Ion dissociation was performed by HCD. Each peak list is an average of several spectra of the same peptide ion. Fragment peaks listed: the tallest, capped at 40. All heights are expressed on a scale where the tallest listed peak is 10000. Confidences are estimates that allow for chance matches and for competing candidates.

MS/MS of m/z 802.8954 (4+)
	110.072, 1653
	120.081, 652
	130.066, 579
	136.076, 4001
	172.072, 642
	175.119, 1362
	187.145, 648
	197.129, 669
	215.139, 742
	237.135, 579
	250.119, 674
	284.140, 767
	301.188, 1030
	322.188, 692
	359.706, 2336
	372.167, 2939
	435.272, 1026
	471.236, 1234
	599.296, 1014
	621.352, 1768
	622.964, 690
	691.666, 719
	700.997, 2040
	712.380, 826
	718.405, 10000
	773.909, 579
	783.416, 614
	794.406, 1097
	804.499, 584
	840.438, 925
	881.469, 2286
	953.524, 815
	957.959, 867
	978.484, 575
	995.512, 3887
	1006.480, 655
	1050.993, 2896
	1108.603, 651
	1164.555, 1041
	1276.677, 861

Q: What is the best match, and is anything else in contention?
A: YAHVQIAGLPDRHEPDDGEINYPWLFR 0.99

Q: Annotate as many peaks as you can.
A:
718.405 → y5
136.076 → immonium Y
995.512 → y7
372.167 → b3
1050.993 → b19++
359.706 → y5++
881.469 → y6
700.997 → b19+++
621.352 → y4
110.072 → immonium H
175.119 → y1
471.236 → b4
794.406 → b14++
1164.555 → b21++
435.272 → y3
599.296 → b5
840.438 → b8
957.959 → b17++
712.380 → b6
953.524 → b9
284.140 → int(PW)
322.188 → y2
120.081 → immonium F
1108.603 → y8
783.416 → b7
237.135 → int(HV)
978.484 → y7-NH3